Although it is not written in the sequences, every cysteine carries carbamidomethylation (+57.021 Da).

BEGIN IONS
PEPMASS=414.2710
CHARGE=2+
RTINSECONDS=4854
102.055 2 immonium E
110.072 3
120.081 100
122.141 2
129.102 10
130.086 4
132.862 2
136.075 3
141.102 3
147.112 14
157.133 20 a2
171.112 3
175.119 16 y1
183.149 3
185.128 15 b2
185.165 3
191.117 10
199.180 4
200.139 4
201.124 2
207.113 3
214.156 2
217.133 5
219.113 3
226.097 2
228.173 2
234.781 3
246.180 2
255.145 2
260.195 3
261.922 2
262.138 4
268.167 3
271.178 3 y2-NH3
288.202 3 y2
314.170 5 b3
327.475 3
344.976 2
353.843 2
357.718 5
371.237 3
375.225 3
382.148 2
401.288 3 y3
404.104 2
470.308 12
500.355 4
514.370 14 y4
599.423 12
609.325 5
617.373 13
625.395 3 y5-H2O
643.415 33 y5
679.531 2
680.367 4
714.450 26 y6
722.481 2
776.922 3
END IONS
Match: LAELLLR (uncertain); else IAELLLR (uncertain)
Observed mass: 826.527 Da

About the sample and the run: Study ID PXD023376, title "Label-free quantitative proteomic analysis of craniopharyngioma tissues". Origin (species): Homo sapiens. Label-free proteomic comparison of the two craniopharyngioma subtypes, adamantinomatous (ACP) and papillary (PCP), using frozen tumor tissue. Six ACP and six PCP tumors were each analysed by single-run LC-MS/MS to find subtype-associated protein changes. The sample: material: tumor tissue; clinical group: papillary craniopharyngioma. The protein sample was treated with trypsin for digestion. The measurements used Q Exactive Plus as the mass spectrometer and HCD for fragmentation.